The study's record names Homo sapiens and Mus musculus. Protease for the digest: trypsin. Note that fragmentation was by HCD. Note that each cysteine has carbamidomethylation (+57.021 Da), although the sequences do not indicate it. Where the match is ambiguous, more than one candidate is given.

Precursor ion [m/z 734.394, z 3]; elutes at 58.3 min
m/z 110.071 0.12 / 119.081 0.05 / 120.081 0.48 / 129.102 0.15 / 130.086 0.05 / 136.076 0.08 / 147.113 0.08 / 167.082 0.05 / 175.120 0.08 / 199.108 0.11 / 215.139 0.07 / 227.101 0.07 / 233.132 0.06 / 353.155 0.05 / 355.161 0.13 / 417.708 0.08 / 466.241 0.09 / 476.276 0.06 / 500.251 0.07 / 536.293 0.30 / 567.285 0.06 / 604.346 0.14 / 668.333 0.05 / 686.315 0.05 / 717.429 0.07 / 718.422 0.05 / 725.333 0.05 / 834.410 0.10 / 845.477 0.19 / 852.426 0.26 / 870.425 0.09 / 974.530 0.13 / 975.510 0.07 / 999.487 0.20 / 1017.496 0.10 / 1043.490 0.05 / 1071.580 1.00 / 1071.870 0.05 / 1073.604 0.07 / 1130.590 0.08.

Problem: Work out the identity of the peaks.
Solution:
175.120,y1+
476.276,y4+
604.346,y5+
717.429,y6+
845.477,y7+
974.530,y8+
1071.580,y9+
536.293,y9++
353.155,b3+
466.241,b4+
567.285,b5+
668.333,b6+
870.425,b8+
1017.496,b9+
1130.590,b10+
852.426,b8-H2O+
999.487,b9-H2O+
500.251,b9-H2O++
199.108,PE-CO internal
215.139,IT internal
227.101,PE internal
355.161,PEQ internal
110.071,immonium H
120.081,immonium F

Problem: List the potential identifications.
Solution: NTHITTTTFIPEQIQTLSR [0.90]